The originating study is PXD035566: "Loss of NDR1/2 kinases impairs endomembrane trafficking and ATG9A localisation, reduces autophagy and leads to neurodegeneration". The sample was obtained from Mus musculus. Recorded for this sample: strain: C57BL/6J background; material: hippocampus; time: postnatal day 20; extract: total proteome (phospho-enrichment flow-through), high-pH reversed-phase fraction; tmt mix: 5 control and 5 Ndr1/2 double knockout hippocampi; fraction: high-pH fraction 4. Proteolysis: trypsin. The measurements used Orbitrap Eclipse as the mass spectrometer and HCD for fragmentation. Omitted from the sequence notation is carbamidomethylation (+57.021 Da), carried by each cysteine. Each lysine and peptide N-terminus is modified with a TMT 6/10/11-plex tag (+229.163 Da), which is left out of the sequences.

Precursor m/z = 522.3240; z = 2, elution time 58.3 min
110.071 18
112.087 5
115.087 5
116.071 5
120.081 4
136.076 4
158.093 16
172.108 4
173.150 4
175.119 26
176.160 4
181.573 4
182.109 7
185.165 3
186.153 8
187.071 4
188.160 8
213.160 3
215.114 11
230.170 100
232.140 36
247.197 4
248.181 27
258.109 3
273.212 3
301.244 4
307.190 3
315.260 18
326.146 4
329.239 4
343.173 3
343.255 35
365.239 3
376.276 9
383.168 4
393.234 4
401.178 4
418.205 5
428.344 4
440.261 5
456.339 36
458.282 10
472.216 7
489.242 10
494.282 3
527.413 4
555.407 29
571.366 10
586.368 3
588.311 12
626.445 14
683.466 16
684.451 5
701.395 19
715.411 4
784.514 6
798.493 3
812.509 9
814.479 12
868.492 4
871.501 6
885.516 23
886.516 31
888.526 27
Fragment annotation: 175.119 is y1 +R; 232.140 is y2 +G; 418.205 is y4 +GE; 489.242 is y5 +A; 588.311 is y6 +V; 701.395 is y7 +L; 343.255 is b1 +L; 456.339 is b2 +L; 555.407 is b3 +V; 626.445 is b4 +A; 683.466 is b5 +G; 812.509 is b6 +E; 158.093 is y1-NH3; 215.114 is y2-NH3; 343.173 is y3-H2O; 401.178 is y4-NH3; 472.216 is y5-NH3; 315.260 is a1; 428.344 is a2; 527.413 is a3; 784.514 is a6; 185.165 is int. LV-CO; 187.071 is int. GE; 213.160 is int. LV; 258.109 is int. AGE; 112.087 is immonium R-NH3; 230.170 is cleaved tag
Putative IDs:
1. LLVAGEGR | 99%
Theoretical neutral mass: 1042.6338 Da
Mass error: -0.3 ppm
Intensity explained: 60%
Backbone bonds with an ion: 7 of 7
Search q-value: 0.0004
Protein match: Alanine aminotransferase 1 (Gpt, Q8QZR5)
Residues: 170-177
Species: Mus musculus
Observed mass: 1042.633 Da